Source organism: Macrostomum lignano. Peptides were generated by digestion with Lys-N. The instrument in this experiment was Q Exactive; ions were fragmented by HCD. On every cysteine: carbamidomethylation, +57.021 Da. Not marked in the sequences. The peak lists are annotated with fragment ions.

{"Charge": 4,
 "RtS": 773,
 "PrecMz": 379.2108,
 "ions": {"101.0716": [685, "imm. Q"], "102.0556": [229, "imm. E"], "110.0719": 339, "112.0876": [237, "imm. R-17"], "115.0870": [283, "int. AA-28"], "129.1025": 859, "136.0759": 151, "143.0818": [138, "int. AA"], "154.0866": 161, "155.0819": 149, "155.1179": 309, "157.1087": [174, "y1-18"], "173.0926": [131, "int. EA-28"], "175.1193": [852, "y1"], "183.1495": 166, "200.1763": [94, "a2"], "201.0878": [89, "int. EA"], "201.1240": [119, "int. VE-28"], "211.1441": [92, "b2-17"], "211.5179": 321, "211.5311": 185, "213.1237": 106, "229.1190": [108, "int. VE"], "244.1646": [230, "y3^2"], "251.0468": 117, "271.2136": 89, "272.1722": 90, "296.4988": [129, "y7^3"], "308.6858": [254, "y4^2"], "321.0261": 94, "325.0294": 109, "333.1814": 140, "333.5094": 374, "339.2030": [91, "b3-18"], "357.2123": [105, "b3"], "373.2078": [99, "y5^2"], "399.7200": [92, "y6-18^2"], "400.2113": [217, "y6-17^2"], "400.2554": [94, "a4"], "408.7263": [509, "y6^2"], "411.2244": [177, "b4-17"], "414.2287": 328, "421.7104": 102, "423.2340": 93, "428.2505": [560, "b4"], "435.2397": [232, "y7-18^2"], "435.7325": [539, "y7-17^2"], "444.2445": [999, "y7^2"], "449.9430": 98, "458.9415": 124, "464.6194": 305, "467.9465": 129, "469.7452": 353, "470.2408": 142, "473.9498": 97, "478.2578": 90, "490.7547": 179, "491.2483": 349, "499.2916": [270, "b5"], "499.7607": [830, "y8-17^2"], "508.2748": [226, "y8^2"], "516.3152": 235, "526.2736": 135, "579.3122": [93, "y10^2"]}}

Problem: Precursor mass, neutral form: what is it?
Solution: Take the m/z, subtract 1.00728, multiply what remains by 4, and you get 1512.814 Da.

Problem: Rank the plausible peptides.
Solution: KVEAAQAAEERRR (0.99)

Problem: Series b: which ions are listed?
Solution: b3, b4 and b5.

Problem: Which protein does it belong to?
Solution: Cilia- and flagella-associated protein 53 (BOX15_Mlig024162g3, A0A267DJG8), residues 289 to 301 (not unique: other genes encoding it, 2).

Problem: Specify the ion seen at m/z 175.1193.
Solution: What appears at m/z 175.1193 is y1, namely the last residue (R), charge 1+.